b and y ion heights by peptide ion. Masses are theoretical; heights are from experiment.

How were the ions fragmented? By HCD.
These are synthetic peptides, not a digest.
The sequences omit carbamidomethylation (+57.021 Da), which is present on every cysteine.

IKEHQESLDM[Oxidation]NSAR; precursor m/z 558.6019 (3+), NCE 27
175.1190 37 y1
333.1881 37 y3
355.1503 50 y6++
383.1981 43 b6++
426.7141 71 b7++
447.2310 52 y4
455.2084 32 y8++
483.2562 100 b8++
540.7697 82 b9++
583.7590 36 y10++
594.2664 45 y5
652.2884 38 y11++
709.2933 96 y6
780.8572 75 y13++
852.4210 46 b7
909.4095 33 y8

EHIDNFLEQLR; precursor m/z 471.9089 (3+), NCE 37
175.1190 70 y1
267.1088 32 b2
288.2030 83 y2
380.1928 18 b3
416.2616 32 y3
495.2198 10 b4
545.3042 100 y4
609.2627 26 b5
658.3882 33 y5
756.3311 14 b6

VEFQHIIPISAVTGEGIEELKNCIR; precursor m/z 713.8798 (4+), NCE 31
175.1190 6 y1
229.1183 9 b2
288.2030 1 y2
321.1557 2 b5++
376.1867 1 b3
377.6978 7 b6++
402.2314 2 y6++
434.2398 10 b7++
448.2337 3 y3
466.7527 2 y7++
482.7662 25 b8++
506.9242 2 y13+++
531.2740 4 y8++
539.3082 5 b9++
539.9470 1 y14+++
562.2766 12 y4
582.8242 7 b10++
587.8161 2 y9++
616.3268 18 y10++
618.3428 5 b11++
641.3042 11 b5
662.6823 11 y18+++
667.8770 1 b12++
680.8481 10 y11++
690.3716 10 y5
709.3588 59 y12++
718.4008 5 b13++
754.3882 31 b6
759.8827 100 y13++
764.4142 1 b21+++
783.7580 1 y21+++
802.4285 2 b22+++
803.4556 7 y6
809.4169 33 y14++
844.9354 19 y15++
867.4723 62 b7
875.4670 2 y23+++
888.4515 53 y16++
918.4812 1 y24+++
932.4982 7 y7
944.9935 5 y17++
964.5251 2 b8
993.5198 15 y18++
1050.0619 1 y19++
1061.5408 10 y8
1077.6091 6 b9
1164.6411 2 b10
1174.6249 1 y9
1231.6464 5 y10
1235.6783 7 b11
1334.7467 1 b12
1360.6890 1 y11
1417.7104 2 y12
1518.7581 2 y13

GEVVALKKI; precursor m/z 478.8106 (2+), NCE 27
132.1019 13 y1
187.0713 96 b2
260.1969 31 y2
286.1397 96 b3
286.7101 3 y5++
336.2444 17 y6++
385.2082 16 b4
385.7786 76 y7++
388.2918 25 y3
450.2999 8 y8++
456.2453 14 b5
501.3759 27 y4
569.3293 11 b6
572.4130 100 y5
671.4814 91 y6
697.4243 1 b7
770.5499 35 y7
825.5193 10 b8

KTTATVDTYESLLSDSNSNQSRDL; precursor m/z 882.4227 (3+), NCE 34
132.1019 26 y1
247.1288 26 y2
403.2299 28 y3
490.2620 96 y4
555.7693 30 b10++
602.3508 48 b6
618.3206 63 y5
717.3777 57 b7
732.3635 61 y6
818.4254 88 b8
819.3955 99 y7
933.4385 46 y8
981.4888 41 b9
1020.4705 95 y9
1135.4974 55 y10
1197.5634 41 b11
1222.5294 100 y11
1335.6135 43 y12

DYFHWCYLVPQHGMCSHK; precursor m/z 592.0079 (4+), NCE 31
147.1128 14 y1
279.0975 9 b2
284.1717 3 y2
361.1604 5 y9+++
371.2037 2 y3
428.6813 11 y7++
455.1711 5 b6++
492.7105 2 y8++
531.2344 3 y4
536.7027 2 b7++
541.2369 100 y9++
563.2249 6 b4
590.7711 25 y10++
593.2448 3 b8++
647.3132 7 y11++
696.3114 9 y16+++
719.2963 20 y6
728.8448 5 y12++
749.3042 6 b5
808.8602 1 y13++
856.3552 21 y7
901.8998 5 y14++
909.3348 15 b6
1072.3982 15 b7
1081.4666 20 y9
1185.4822 7 b8